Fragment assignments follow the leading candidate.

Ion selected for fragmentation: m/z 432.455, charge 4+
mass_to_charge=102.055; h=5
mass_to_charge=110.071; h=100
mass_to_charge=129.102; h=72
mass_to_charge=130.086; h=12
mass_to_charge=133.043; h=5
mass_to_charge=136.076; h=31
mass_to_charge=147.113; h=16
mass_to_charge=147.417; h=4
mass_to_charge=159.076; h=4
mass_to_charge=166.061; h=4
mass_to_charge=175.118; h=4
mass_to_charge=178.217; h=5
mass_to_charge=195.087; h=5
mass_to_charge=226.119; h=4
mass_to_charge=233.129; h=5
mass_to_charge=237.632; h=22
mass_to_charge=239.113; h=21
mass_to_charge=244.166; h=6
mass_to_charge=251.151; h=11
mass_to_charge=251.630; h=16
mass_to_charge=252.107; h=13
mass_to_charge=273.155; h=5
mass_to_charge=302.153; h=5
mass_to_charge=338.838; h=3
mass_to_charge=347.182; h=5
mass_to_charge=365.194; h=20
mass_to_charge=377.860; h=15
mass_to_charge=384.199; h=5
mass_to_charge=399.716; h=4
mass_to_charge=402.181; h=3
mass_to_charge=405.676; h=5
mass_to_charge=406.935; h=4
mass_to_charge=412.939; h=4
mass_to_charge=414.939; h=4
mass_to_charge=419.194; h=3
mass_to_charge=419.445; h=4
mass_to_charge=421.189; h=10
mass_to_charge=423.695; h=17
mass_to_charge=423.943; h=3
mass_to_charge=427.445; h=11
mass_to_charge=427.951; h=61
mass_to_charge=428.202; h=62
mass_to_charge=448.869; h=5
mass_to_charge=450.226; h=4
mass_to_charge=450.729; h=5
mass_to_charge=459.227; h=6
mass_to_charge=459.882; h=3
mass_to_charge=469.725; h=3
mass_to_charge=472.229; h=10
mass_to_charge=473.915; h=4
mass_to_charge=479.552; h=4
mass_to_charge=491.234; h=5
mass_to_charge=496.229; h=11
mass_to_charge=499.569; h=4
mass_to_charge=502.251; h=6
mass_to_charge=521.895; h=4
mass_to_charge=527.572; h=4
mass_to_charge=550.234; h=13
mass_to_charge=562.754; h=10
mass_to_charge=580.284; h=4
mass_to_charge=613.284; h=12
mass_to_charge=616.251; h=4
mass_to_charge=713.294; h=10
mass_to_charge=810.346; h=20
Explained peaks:
ion	m/z
y1	147.113
y3	421.189
y4	550.234
y5	713.294
y6	810.346
y6^2+	405.676
y7^2+	469.725
y9^2+	562.754
y10^2+	613.284
b2	252.107
b3	365.194
b4	502.251
b4^2+	251.630
b5^2+	302.153
b8^2+	459.227
b9^3+	338.838
b13^3+	527.572
y1-H2O	129.102
y1-NH3	130.086
b3-H2O	347.182
b8-H2O^2+	450.226
b8-NH3^2+	450.729
b10-H2O^2+	580.284
precursor-H2O^4+	427.951
precursor-NH3^4+	428.202
TG internal	159.076
HT internal	239.113
IH internal	251.151
imm E	102.055
imm H	110.071
imm C(cam)	133.043
imm Y	136.076
Peptide call: HNIHTGEKPYEC(+57.02)NK
Assignment confidence: confident, 99%
Runners-up: none found
Mods: carbamidomethylation on C12; Elemental formula: C73H111N23O24S; Theoretical neutral mass: 1725.7893 Da; Explained intensity: 75%; Cleavages seen: 10 of 13; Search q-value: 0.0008; Specificity: one end was not made by the enzyme; Order not fixed by the main ion series: H1-N2, G6-E7, C12-N13

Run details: Recorded for this sample: run type: standard; material: synthetic tryptic peptide pool. Peptides were fragmented with HCD and the spectra were recorded on Orbitrap Fusion ETD. Material: synthetic peptides.